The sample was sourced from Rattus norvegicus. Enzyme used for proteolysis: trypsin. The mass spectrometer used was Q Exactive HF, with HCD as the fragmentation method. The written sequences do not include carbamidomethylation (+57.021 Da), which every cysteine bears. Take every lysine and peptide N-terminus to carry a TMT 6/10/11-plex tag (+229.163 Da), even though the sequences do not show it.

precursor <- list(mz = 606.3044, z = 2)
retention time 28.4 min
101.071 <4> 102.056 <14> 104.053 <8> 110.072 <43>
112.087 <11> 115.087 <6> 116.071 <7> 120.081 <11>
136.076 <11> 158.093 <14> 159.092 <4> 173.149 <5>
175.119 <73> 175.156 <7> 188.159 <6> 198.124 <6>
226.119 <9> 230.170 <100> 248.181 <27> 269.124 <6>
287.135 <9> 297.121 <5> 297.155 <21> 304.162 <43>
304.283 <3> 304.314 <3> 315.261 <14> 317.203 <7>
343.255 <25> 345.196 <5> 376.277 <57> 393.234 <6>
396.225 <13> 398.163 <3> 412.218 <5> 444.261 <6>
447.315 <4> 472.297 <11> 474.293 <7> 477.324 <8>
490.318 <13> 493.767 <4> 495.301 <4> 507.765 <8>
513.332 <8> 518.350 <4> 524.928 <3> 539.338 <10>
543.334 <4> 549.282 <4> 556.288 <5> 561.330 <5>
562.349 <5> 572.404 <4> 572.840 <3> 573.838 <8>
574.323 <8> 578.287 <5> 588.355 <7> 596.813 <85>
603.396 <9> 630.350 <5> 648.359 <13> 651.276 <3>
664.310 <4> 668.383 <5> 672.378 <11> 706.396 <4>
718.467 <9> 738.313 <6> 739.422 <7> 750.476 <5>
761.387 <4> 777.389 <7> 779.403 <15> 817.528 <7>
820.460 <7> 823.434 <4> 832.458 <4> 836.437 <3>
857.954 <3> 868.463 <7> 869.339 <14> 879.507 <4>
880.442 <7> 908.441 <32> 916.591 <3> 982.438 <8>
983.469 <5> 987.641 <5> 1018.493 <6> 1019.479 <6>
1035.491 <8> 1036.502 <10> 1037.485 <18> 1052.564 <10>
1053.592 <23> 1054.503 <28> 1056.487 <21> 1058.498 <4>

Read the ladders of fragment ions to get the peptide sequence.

The precursor ion (m/z 606.3044, charge 2+) has a neutral mass of 1210.594 Da.

The y ladder begins at 19.018 (water plus a proton) and is read from the C-terminus:
y1 175.119: +156.101 = R
y2 304.162: +129.043 = E
y ion 651.276: +347.114 = an open gap
y ion 738.313: +87.037 = S
y ion 869.339: +131.026 = M
End of the y ladder to MH+: 342.26 = L/I with the terminal +229.16

b-ion ladder, read starting at the N-terminus, from a single proton (1.007):
b1 343.255: +342.248 = L/I with the terminal +229.16
b2 474.293: +131.038 = M
b3 561.330: +87.037 = S
b4 648.359: +87.029 = S
b5 779.403: +131.044 = M
b6 908.441: +129.038 = E
b7 1037.485: +129.044 = E
Interval from the last b ion to the full peptide (MH+ less H2O): 156.11 = R

The matched peptide reads LMSSMEER and has a calculated mass of 1210.589 Da. The ladders do not distinguish L from I.

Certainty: 99%
Annotation: 102.056 -> E immonium, 104.053 -> M immonium, 112.087 -> R-NH3 immonium, 158.093 -> y1-NH3+, 175.119 -> y1+, 230.170 -> whole tag, 287.135 -> y2-NH3+, 304.162 -> y2+, 315.261 -> a1+, 343.255 -> b1+, 474.293 -> b2+, 561.330 -> b3+, 630.350 -> b4-H2O+, 648.359 -> b4+, 651.276 -> y5+, 738.313 -> y6+, 761.387 -> b5-H2O+, 779.403 -> b5+, 869.339 -> y7+, 880.442 -> a6+, 908.441 -> b6+, 1019.479 -> b7-H2O+, 1037.485 -> b7+